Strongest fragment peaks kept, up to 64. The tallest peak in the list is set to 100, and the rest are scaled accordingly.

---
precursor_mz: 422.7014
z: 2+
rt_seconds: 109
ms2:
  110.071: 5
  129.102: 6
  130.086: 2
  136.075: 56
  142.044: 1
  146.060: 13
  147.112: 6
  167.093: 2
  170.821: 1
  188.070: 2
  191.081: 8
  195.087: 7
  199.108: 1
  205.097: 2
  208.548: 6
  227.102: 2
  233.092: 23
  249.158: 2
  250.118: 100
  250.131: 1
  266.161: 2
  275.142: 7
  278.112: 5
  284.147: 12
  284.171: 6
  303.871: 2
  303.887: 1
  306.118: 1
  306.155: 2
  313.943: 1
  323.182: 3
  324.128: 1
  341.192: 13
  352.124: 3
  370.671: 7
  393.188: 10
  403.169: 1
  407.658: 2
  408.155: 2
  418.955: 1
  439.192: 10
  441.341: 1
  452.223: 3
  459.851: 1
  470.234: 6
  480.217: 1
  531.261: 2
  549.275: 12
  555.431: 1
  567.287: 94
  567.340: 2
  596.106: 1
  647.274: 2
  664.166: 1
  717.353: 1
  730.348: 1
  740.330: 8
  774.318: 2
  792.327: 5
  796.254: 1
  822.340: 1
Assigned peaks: 147.112 -> y1 +K, 284.171 -> y2 +H, 341.192 -> y3 +G, 470.234 -> y4 +E, 567.287 -> y5 +P, 284.147 -> y5^2, 730.348 -> y6 +Y, 278.112 -> b2 +NY, 129.102 -> y1-H2O, 130.086 -> y1-NH3, 266.161 -> y2-H2O, 323.182 -> y3-H2O, 452.223 -> y4-H2O, 549.275 -> y5-H2O, 275.142 -> y5-H2O^2, 250.118 -> a2, 167.093 -> int. GH-CO, 195.087 -> int. GH, 199.108 -> int. PE-CO, 227.102 -> int. PE, 306.118 -> int. EGH-H2O, 324.128 -> int. EGH, 110.071 -> imm. H, 136.075 -> imm. Y
Match: NYPEGHK, 99%
Modifications: none
Calculated mass: 843.3875 Da
Error: +0.9 ppm
Explained intensity: 73%
Cleavages seen: 6 of 6
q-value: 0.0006
Observed mass: 843.388 Da
Stretches of unproven order: none

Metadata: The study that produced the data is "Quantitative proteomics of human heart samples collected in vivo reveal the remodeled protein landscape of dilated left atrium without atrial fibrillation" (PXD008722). Organism of origin: Homo sapiens. Sample conditions: material: right atrium biopsy; clinical group: mitral valve regurgitation; fraction: 5. The protease here was trypsin. Measured on Q Exactive (HCD).